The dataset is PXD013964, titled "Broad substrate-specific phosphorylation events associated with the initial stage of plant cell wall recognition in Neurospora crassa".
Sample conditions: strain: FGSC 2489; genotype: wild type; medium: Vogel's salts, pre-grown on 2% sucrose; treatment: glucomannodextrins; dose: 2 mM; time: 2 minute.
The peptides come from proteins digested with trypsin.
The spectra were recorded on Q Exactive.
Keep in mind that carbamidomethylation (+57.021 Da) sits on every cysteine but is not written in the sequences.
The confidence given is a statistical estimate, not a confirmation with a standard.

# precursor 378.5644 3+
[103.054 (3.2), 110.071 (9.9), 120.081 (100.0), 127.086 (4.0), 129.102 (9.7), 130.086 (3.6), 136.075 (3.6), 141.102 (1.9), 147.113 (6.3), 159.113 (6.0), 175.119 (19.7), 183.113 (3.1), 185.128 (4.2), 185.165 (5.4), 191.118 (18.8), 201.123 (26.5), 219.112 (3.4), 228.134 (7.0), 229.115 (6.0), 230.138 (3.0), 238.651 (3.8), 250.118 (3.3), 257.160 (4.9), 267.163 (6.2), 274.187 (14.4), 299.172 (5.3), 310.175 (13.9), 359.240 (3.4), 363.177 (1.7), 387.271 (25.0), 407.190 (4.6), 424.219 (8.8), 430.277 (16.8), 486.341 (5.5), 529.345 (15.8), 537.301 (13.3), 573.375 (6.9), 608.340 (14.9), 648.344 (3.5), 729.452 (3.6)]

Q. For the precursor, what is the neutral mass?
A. 1132.671 Da, which is the difference m/z − 1.00728 multiplied by 3.

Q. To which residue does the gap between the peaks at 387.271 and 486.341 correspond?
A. Gap: 99.070 | Match: valine (V) | Residue mass: 99.068

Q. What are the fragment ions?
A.
175.119: y(1)
274.187: y(2)
387.271: y(3)
486.341: y(4)
573.375: y(5)
729.452: y(7)
648.344: b(7)
257.160: y(2)-NH3
127.086: a(2)
110.071: immonium H

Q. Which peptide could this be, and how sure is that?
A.
  GPIHGVSVIVR | 99%